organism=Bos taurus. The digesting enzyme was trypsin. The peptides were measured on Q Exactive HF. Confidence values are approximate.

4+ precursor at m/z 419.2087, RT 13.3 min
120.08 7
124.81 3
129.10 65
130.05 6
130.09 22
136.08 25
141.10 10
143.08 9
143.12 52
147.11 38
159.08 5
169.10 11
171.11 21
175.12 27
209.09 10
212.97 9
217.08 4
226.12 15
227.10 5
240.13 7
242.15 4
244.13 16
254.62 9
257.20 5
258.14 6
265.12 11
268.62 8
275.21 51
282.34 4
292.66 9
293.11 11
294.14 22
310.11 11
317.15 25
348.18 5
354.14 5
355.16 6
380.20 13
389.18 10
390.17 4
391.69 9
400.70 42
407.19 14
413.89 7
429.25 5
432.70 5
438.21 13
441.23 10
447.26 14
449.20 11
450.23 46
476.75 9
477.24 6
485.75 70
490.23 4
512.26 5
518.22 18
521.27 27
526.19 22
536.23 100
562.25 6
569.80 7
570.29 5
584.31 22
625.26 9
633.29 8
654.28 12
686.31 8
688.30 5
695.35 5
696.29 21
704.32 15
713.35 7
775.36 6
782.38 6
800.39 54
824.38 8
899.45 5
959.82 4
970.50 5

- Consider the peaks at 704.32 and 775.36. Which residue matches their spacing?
  With a residue mass of 71.04, alanine (A) matches the gap of 71.04.

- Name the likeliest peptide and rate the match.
  1. DKYEPAAVSEHGDKK 0.99

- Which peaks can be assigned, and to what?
  * 536.23 = b_4
* 485.75 = y_9^2
* 129.10 = y_1-18
* 800.39 = y_7
* 143.12 = internal-AV-28
* 275.21 = y_2
* 450.23 = y_8^2
* 400.70 = y_7^2
* 147.11 = y_1
* 521.27 = y_10^2
* 317.15 = b_5^2
* 136.08 = imm Y
* 130.09 = y_1-17
* 584.31 = y_5
* 171.11 = internal-AV
* 518.22 = b_4-18
* 244.13 = b_2
* 704.32 = b_6
* 226.12 = b_2-18
* 407.19 = b_3
* 447.26 = y_4
* 438.21 = internal-HGDK
* 380.20 = y_11^3
* 293.11 = internal-YE
* 169.10 = internal-PA
* 310.11 = internal-HGD
* 265.12 = internal-YE-28
* 389.18 = b_3-18
* 441.23 = y_8-18^2
* 141.10 = internal-PA-28
* 476.75 = y_9-18^2
* 391.69 = y_7-18^2
* 143.08 = internal-AA
* 292.66 = y_5^2
* 686.31 = b_6-18
* 268.62 = b_4^2
* 633.29 = b_5
* 240.13 = internal-PAA
* 569.80 = y_11^2
* 713.35 = y_6
* 782.38 = y_7-18
* 477.24 = y_9-17^2
* 775.36 = b_7
* 258.14 = internal-AVS
* 354.14 = internal-SEH
* 429.25 = y_4-18
* 899.45 = y_8
* 257.20 = y_2-18
* 348.18 = y_6-18^2
* 512.26 = y_10-18^2
* 970.50 = y_9
* 227.10 = b_2-17
* 695.35 = y_6-18
* 390.17 = b_3-17
* 217.08 = internal-SE
* 242.15 = internal-AAV

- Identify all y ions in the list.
  y1, y2, y4, y5, y6, y7, y8, y9, y10 and y11.

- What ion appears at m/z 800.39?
  Peak at m/z 800.39, assigned y_7: the last 7 residues (SEHGDKK), charge 1+.